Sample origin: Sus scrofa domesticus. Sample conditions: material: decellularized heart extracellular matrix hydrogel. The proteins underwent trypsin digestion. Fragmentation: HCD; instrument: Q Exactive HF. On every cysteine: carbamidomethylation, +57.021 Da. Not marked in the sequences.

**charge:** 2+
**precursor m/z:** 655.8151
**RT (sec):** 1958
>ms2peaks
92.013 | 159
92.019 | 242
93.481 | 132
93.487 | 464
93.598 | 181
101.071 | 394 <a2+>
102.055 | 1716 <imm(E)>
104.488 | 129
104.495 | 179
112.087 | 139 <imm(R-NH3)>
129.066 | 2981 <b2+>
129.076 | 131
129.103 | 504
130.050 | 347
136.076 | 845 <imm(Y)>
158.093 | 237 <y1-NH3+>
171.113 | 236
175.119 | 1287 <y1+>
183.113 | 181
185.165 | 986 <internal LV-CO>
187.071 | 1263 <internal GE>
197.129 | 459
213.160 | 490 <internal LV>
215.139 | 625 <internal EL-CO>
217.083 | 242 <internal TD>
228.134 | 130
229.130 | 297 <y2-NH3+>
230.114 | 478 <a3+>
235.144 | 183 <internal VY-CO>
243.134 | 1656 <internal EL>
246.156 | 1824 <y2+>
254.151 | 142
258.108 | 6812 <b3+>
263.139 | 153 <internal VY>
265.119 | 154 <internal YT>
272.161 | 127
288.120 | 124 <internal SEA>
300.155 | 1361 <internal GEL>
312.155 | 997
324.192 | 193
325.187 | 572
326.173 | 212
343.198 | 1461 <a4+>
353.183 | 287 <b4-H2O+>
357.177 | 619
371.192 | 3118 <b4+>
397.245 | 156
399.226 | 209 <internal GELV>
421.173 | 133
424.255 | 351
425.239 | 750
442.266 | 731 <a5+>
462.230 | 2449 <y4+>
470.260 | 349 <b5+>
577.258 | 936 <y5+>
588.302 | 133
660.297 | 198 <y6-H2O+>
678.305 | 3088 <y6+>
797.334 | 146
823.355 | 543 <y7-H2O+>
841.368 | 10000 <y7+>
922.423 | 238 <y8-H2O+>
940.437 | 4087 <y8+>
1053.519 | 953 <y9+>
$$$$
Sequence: AGELVYTDSEAR (confidence 0.99)
Calculated monoisotopic mass: 1309.6150 Da | Mass error: +0.5 ppm | Order not shown by the fragments: A1-G2, S9-E10